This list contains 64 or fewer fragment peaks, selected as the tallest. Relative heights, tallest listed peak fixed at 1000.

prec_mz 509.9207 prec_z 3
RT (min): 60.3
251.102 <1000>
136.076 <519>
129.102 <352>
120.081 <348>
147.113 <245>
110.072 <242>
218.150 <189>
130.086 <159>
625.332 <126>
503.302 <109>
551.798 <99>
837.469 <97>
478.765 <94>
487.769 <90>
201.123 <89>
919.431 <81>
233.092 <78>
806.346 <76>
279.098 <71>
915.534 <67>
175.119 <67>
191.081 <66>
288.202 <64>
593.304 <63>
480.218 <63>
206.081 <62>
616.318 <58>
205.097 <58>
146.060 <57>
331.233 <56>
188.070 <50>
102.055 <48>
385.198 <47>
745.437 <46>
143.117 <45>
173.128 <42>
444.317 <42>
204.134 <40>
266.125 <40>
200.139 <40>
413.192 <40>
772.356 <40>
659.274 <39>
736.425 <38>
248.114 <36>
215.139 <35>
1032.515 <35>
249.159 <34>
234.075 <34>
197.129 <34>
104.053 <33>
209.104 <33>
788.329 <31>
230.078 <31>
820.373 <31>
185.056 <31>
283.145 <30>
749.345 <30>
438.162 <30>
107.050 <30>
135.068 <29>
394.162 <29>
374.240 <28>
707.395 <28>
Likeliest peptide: DYFGAHTYELLAK
Assignment confidence: 0.99
Modifications: none
Calculated monoisotopic mass: 1526.7405 Da
Mass error: -0.2 ppm
Share of listed intensity explained: 69%
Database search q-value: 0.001
From protein: 6-phosphogluconate dehydrogenase, decarboxylating (PGD, P52209)
Position in protein: 448-460
Measured neutral mass: 1526.740 Da
Annotated peaks: imm(E) at 102.055, imm(H) at 110.072, imm(F) at 120.081, y1-H2O+ at 129.102, y1-NH3+ at 130.086, imm(Y) at 136.076, y1+ at 147.113, y2-H2O+ at 200.139, y2-NH3+ at 201.123, internal FG at 205.097, internal AH at 209.104, y2+ at 218.150, a2+ at 251.102, internal GAH at 266.125, b2+ at 279.098, y3+ at 331.233, internal TYE at 394.162, internal FGAH at 413.192, y4+ at 444.317, y8-H2O++ at 478.765, y8++ at 487.769, y10++ at 551.798, y11++ at 625.332, y6+ at 736.425, y7+ at 837.469

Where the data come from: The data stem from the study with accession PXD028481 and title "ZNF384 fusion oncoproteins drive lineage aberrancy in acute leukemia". Sampled organism(s): Homo sapiens. Proteins were proteolysed with trypsin. Mass spectrometer: Q Exactive. Fragmentation method: HCD.